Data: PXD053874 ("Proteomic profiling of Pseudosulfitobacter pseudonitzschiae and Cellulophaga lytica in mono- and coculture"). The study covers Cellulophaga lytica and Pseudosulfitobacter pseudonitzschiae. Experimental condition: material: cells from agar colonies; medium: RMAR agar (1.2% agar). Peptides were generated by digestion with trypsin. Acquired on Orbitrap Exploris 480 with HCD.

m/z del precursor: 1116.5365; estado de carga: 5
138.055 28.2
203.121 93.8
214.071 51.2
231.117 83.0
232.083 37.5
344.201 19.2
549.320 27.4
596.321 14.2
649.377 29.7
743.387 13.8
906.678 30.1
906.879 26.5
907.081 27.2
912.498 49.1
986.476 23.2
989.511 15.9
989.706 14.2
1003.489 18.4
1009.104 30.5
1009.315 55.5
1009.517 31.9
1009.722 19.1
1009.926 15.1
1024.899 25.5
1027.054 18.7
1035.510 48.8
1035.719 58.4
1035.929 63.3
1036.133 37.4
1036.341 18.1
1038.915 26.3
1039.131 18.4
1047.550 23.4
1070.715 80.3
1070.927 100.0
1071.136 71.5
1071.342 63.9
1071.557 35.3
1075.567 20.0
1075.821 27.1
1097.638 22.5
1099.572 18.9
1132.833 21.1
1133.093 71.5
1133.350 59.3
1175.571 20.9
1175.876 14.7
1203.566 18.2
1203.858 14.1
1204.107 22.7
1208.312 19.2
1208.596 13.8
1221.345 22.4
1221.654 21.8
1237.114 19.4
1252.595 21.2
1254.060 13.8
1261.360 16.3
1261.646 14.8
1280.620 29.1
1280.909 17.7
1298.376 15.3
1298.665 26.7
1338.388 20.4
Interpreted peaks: -
First choice: unknown
Measured neutral mass: 5577.646 Da